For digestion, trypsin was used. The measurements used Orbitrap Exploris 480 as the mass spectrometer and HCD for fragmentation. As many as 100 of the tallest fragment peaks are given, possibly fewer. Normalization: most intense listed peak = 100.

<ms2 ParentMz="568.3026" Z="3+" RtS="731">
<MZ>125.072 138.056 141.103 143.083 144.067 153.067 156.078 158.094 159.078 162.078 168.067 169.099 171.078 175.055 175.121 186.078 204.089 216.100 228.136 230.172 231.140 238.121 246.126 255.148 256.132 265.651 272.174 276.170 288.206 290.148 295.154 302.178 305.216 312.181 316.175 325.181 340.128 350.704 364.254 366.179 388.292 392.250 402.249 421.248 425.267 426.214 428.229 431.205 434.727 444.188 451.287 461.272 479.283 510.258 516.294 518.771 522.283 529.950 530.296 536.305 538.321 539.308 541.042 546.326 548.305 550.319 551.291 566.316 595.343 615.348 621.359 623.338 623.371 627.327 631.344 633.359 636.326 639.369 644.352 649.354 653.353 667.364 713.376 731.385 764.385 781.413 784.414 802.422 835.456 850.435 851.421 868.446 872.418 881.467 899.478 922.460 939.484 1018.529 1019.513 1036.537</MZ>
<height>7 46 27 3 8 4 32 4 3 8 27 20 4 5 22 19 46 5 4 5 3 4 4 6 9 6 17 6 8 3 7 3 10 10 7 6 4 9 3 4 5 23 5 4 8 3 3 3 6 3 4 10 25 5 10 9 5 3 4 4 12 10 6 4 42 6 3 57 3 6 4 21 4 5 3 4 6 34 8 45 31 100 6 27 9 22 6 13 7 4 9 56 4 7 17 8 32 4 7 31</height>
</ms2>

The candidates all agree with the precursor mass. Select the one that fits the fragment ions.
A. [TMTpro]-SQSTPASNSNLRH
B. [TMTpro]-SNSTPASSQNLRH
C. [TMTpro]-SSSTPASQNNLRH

C

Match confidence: high
Fragment annotation:
m/z 156.08: y1 +H
m/z 312.18: y2 +R
m/z 425.27: y3 +L
m/z 539.31: y4 +N
m/z 653.35: y5 +N
m/z 781.41: y6 +Q
m/z 868.45: y7 +S
m/z 434.73: y7^2
m/z 939.48: y8 +A
m/z 1036.54: y9 +P
m/z 518.77: y9^2
m/z 392.25: b1 +[TMTpro]-S
m/z 479.28: b2 +S
m/z 566.32: b3 +S
m/z 667.36: b4 +T
m/z 835.46: b6 +PA
m/z 295.15: y2-17
m/z 522.28: y4-17
m/z 636.33: y5-17
m/z 764.39: y6-17
m/z 850.44: y7-18
m/z 851.42: y7-17
m/z 426.21: y7-17^2
m/z 922.46: y8-17
m/z 1018.53: y9-18
m/z 1019.51: y9-17
m/z 510.26: y9-17^2
m/z 461.27: b2-18
m/z 548.31: b3-18
m/z 649.35: b4-18
m/z 364.25: a1
m/z 451.29: a2
m/z 538.32: a3
m/z 639.37: a4
m/z 141.10: int. PA-28
m/z 159.08: int. AS
m/z 169.10: int. PA
m/z 216.10: int. SQ
m/z 228.14: int. NL
m/z 238.12: int. PAS-18
m/z 256.13: int. PAS
m/z 444.19: int. SQNN
m/z 305.22: tag ion